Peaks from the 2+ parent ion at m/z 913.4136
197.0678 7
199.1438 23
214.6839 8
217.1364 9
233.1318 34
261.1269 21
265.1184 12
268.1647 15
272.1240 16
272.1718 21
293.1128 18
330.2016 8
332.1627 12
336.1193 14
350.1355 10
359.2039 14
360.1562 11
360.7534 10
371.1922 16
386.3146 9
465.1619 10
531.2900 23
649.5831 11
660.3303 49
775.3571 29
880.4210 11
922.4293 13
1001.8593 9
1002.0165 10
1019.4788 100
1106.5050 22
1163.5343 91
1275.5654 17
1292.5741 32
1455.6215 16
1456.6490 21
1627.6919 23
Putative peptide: VVGDYEGSPFDEATSPR (almost certain)
Chemical formula: C79H116N20O30
Calculated mass: 1824.8166 Da
Intensity explained: 72%
Cleavages seen: 12 of 16
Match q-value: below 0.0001
Organism: Chlorobaculum tepidum
Interpreted peaks: y(9) at 1019.4788 | y(11) at 1163.5343 | y(6) at 660.3303 | y(12) at 1292.5741 | y(7) at 775.3571 | y(15) at 1627.6919 | y(5) at 531.2900 | b(2) at 199.1438 | y(10) at 1106.5050 | y(2) at 272.1718 | int(YE) at 293.1128 | b(4) at 371.1922 | int(VGD) at 272.1240 | int(GDY) at 336.1193 | y(3) at 359.2039 | y(8) at 922.4293 | int(YE-CO) at 265.1184 | int(SPF) at 332.1627 | int(PFD) at 360.1562 | int(GDYE) at 465.1619 | int(YEG) at 350.1355

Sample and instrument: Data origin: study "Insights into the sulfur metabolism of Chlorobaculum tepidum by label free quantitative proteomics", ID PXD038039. Sample species: Chlorobaculum tepidum TLS. Sample details: material: whole cell lysate; time: 20 hours post incubation. The protease used was trypsin. Fragmentation by HCD.